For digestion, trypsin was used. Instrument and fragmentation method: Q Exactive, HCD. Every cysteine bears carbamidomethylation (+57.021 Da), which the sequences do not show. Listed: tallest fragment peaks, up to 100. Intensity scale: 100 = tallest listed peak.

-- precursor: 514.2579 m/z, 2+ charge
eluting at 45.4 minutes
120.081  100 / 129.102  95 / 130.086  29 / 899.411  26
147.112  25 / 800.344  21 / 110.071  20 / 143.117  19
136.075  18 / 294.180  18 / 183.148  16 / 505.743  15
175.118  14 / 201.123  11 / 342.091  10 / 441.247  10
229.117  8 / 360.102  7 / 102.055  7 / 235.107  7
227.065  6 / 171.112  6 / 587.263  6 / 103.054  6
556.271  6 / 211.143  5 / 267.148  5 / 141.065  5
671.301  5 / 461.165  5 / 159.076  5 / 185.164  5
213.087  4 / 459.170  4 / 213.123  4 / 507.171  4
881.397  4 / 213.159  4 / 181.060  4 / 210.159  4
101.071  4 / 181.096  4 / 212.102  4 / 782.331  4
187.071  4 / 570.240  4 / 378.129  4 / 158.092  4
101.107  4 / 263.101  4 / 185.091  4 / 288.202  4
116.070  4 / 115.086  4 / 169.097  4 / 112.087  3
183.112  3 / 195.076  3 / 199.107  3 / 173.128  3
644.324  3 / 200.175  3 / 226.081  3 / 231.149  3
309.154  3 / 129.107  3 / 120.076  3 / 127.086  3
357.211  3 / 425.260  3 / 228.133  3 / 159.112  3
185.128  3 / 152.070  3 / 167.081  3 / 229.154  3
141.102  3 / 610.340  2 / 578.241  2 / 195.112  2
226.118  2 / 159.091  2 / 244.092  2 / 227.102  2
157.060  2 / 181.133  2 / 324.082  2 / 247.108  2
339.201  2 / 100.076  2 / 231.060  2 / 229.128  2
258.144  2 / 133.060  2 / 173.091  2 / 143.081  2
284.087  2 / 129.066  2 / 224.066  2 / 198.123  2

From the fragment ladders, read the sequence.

Precursor neutral mass is 1026.501 Da (m/z 514.2579, charge state 2+).

In the y series, reading runs from the C-terminus and begins at water plus a proton (19.018):
y1 147.112: +128.094 = K
y2 294.180: +147.068 = F
y3 441.247: +147.067 = F
y4 556.271: +115.024 = D
y5 671.301: +115.030 = D
y6 800.344: +129.043 = E
y7 899.411: +99.067 = V
From the last y ion up to MH+: 128.10 = K

Beginning at a proton (1.007), read the b ions from the N-terminus:
b? 357.211: +356.204 = an unread stretch
b? 587.263: +230.052 = perhaps D + D
b? 881.397: +294.134 = perhaps F + F
Gap between the last b ion and the whole peptide (MH+, less water): 128.10 = K

KVEDDFFK, calculated mass 1026.502 Da, is the peptide that was matched.

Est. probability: 99%
Peaks accounted for: 120.08 imm(F); 129.10 y1-H2O; 130.09 y1-NH3; 899.41 y7; 147.11 y1; 800.34 y6; 294.18 y2; 505.74 precursor-NH3^2+; 342.09 internal-EDD-H2O; 441.25 y3; 360.10 internal-EDD; 102.06 imm(E); 587.26 b5; 556.27 y4; 211.14 b2-NH3; 671.30 y5; 459.17 internal-VEDD; 507.17 internal-EDDF; 881.40 b7; 210.16 b2-H2O; 782.33 y6-H2O; 570.24 b5-NH3; 378.13 internal-DDF; 101.11 a1; 200.18 a2; 357.21 b3; 339.20 b3-H2O